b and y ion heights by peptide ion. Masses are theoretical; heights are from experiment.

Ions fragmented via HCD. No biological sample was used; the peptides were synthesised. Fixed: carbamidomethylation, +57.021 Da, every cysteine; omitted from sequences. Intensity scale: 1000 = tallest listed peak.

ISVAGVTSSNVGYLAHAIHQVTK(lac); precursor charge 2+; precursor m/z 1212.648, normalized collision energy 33
productMz=110.071, height=260, ion=imm H
productMz=201.123, height=476, ion=b2
productMz=219.134, height=254, ion=y1
productMz=300.192, height=217, ion=b3
productMz=320.182, height=604, ion=y2
productMz=371.229, height=126, ion=b4
productMz=428.250, height=287, ion=b5
productMz=527.319, height=88, ion=b6
productMz=547.309, height=111, ion=y4
productMz=628.366, height=98, ion=b7
productMz=684.367, height=880, ion=y5
productMz=797.452, height=156, ion=y6
productMz=868.489, height=313, ion=y7
productMz=898.968, height=81, ion=y16++
productMz=916.473, height=81, ion=b10
productMz=939.497, height=128, ion=b19++
productMz=1005.548, height=558, ion=y8
productMz=1015.542, height=150, ion=b11
productMz=1076.585, height=524, ion=y9
productMz=1189.669, height=309, ion=y10
productMz=1352.732, height=169, ion=y11
productMz=1409.754, height=1000, ion=y12
productMz=1508.822, height=207, ion=y13
productMz=1622.865, height=240, ion=y14
productMz=1627.844, height=180, ion=b17
productMz=1709.897, height=247, ion=y15
productMz=1796.929, height=330, ion=y16
productMz=1897.977, height=407, ion=y17

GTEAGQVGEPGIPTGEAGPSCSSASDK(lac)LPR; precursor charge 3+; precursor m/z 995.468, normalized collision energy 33
productMz=159.076, height=17, ion=b2
productMz=175.119, height=136, ion=y1
productMz=272.172, height=889, ion=y2
productMz=288.119, height=33, ion=b3
productMz=359.156, height=42, ion=b4
productMz=385.256, height=62, ion=y3
productMz=416.178, height=205, ion=b5
productMz=473.254, height=1000, ion=y8++
productMz=544.236, height=32, ion=b6
productMz=585.372, height=173, ion=y4
productMz=643.305, height=55, ion=b7
productMz=717.338, height=126, ion=y13++
productMz=787.431, height=153, ion=y6
productMz=829.369, height=62, ion=b9
productMz=858.468, height=93, ion=y7
productMz=1032.532, height=175, ion=y9
productMz=1096.527, height=126, ion=b12
productMz=1193.580, height=69, ion=b13
productMz=1221.084, height=147, ion=y24++
productMz=1433.669, height=205, ion=y13
productMz=1464.188, height=51, ion=y29++
productMz=1705.803, height=32, ion=b19

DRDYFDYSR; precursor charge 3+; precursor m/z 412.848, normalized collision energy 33
productMz=175.119, height=393, ion=y1
productMz=213.111, height=15, ion=y3++
productMz=262.151, height=448, ion=y2
productMz=272.135, height=152, ion=b2
productMz=387.162, height=1000, ion=b3
productMz=425.214, height=710, ion=y3
productMz=540.241, height=693, ion=y4
productMz=550.226, height=741, ion=b4
productMz=687.310, height=42, ion=y5
productMz=697.294, height=116, ion=b5
productMz=812.321, height=108, ion=b6

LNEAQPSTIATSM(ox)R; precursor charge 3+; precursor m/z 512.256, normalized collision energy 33
productMz=175.119, height=364, ion=y1
productMz=228.134, height=320, ion=b2
productMz=255.621, height=49, ion=y4++
productMz=322.154, height=34, ion=y2
productMz=347.681, height=33, ion=y6++
productMz=357.177, height=239, ion=b3
productMz=398.205, height=15, ion=y7++
productMz=409.186, height=212, ion=y3
productMz=428.214, height=176, ion=b4
productMz=490.247, height=30, ion=y9++
productMz=510.234, height=560, ion=y4
productMz=556.273, height=409, ion=b5
productMz=581.271, height=1000, ion=y5
productMz=653.325, height=20, ion=b6
productMz=694.355, height=282, ion=y6
productMz=740.357, height=28, ion=b7
productMz=795.403, height=196, ion=y7
productMz=841.405, height=92, ion=b8
productMz=882.435, height=49, ion=y8
productMz=979.488, height=91, ion=y9

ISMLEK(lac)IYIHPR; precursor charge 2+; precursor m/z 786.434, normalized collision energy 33
productMz=175.119, height=355, ion=y1
productMz=201.123, height=120, ion=b2
productMz=272.172, height=987, ion=y2
productMz=409.231, height=856, ion=y3
productMz=522.315, height=362, ion=y4
productMz=685.378, height=1000, ion=y5
productMz=686.376, height=366, ion=y10++
productMz=699.378, height=92, ion=b11++
productMz=798.462, height=688, ion=y6
productMz=887.491, height=145, ion=b7
productMz=998.578, height=556, ion=y7
productMz=1397.750, height=50, ion=b11

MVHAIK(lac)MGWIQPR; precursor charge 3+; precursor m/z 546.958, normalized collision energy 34
productMz=175.119, height=443, ion=y1
productMz=257.161, height=28, ion=y4++
productMz=272.172, height=441, ion=y2
productMz=368.175, height=260, ion=b3
productMz=376.710, height=148, ion=b6++
productMz=400.230, height=390, ion=y3
productMz=439.212, height=501, ion=b4
productMz=513.314, height=1000, ion=y4
productMz=552.296, height=470, ion=b5
productMz=563.780, height=25, ion=b9++
productMz=684.352, height=132, ion=b11++
productMz=699.394, height=398, ion=y5
productMz=752.412, height=270, ion=b6
productMz=754.414, height=48, ion=y12++
productMz=756.415, height=847, ion=y6
productMz=883.453, height=85, ion=b7
productMz=887.456, height=273, ion=y7
productMz=940.474, height=208, ion=b8
productMz=1126.554, height=33, ion=b9

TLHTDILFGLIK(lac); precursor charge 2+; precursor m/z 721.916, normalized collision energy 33
productMz=110.071, height=15, ion=imm H
productMz=215.139, height=52, ion=b2
productMz=219.134, height=98, ion=y1
productMz=332.218, height=1000, ion=y2
productMz=445.302, height=127, ion=y3
productMz=471.258, height=14, ion=b8++
productMz=568.273, height=14, ion=b5
productMz=681.357, height=38, ion=b6
productMz=794.441, height=30, ion=b7

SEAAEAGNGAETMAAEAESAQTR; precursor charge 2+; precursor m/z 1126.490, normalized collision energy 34
productMz=175.119, height=433, ion=y1
productMz=217.082, height=713, ion=b2
productMz=276.167, height=139, ion=y2
productMz=288.119, height=1000, ion=b3
productMz=359.156, height=371, ion=b4
productMz=404.225, height=268, ion=y3
productMz=475.262, height=246, ion=y4
productMz=488.199, height=162, ion=b5
productMz=562.294, height=852, ion=y5
productMz=691.337, height=343, ion=y6
productMz=762.374, height=873, ion=y7
productMz=891.417, height=538, ion=y8
productMz=962.454, height=735, ion=y9
productMz=1033.491, height=836, ion=y10
productMz=1164.531, height=568, ion=y11
productMz=1265.579, height=766, ion=y12
productMz=1394.622, height=526, ion=y13
productMz=1465.659, height=150, ion=y14
productMz=1522.680, height=489, ion=y15
productMz=1636.723, height=152, ion=y16
productMz=1693.745, height=499, ion=y17
productMz=1764.782, height=284, ion=y18